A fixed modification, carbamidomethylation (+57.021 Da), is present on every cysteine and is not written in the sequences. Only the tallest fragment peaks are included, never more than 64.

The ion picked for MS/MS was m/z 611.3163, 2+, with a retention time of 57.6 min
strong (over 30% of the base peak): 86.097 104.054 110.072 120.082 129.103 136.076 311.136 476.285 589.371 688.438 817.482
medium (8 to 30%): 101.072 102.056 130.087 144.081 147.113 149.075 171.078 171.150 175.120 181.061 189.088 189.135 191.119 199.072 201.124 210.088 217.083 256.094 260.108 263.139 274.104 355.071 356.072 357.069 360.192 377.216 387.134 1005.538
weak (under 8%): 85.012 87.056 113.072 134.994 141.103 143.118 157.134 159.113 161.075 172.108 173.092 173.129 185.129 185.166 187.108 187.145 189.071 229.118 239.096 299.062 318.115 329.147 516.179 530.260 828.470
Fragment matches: 86.097 = imm(L/I); 589.371 = y5; 104.054 = imm(M); 476.285 = y4; 688.438 = y6; 817.482 = y7; 377.216 = y3; 102.056 = a1; 201.124 = internal EV-CO; 387.134 = b4-H2O; 274.104 = b3; 1005.538 = y9; 199.072 = b2-H2O; 189.088 = a2; 217.083 = b2; 256.094 = b3-H2O; 189.135 = y1; 360.192 = y3-NH3; 159.113 = internal VS-CO; 172.108 = y1-NH3; 516.179 = b5-H2O; 187.108 = internal VS; 318.115 = internal GME; 229.118 = internal EV; 189.071 = internal GM; 161.075 = internal GM-CO
Possible sequences:
1. ESGMEVIVSTR[+14.0157] (85%)
Modifications: methylation on R11
Chemical formula: C50H88N14O19S
Calculated monoisotopic mass: 1220.6071 Da
Mass error: +9.0 ppm
Explained intensity: 48%
Bonds covered: 8 of 10
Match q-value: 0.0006
Protein's organism: Kuenenia stuttgartiensis
Order not fixed by the main ion series: E1-S2, S9-T10

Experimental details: The study covers Candidatus Kuenenia stuttgartensis and Candidatus Brocadia sapporoensis. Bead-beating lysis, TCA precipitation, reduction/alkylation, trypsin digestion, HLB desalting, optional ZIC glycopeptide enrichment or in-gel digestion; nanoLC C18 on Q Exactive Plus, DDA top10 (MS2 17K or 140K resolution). Recorded for this sample: material: enrichment culture biomass. Proteins were cut into peptides with trypsin. For these spectra the fragmentation method was HCD.